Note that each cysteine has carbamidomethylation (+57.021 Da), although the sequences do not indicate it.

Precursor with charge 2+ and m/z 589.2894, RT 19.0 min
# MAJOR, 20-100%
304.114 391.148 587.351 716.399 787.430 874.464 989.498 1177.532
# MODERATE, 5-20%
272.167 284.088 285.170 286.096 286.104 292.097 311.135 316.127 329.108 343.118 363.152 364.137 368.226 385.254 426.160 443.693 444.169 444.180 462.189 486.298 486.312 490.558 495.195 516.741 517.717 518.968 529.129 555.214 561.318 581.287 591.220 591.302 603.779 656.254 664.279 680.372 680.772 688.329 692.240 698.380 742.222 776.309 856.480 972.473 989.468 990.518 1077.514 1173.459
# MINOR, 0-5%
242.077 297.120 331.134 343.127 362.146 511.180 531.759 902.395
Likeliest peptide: TSDSAETTPLR - 99%
Calculated mass: 1176.5622 Da | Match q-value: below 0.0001 | Measured neutral mass: 1176.564 Da | Stretches of unproven order: T1-S2, P9-R11
Peak annotations: y5-H2O++ 285.170, b3-H2O+ 286.104, b3+ 304.114, a4+ 363.152, y3-NH3+ 368.226, y3+ 385.254, b4+ 391.148, b5-H2O+ 444.169, b5+ 462.189, y4+ 486.298, y5+ 587.351, b6+ 591.220, y6-H2O+ 698.380, y6+ 716.399, y7+ 787.430, y8+ 874.464, y9-NH3+ 972.473, y9+ 989.498

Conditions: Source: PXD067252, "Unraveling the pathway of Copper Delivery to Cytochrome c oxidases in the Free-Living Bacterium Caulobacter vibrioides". The sample under study is from Caulobacter vibrioides NA1000. Experimental condition: strain: NA1000; material: whole cells. The digesting enzyme was trypsin. MS/MS acquired on timsTOF Pro.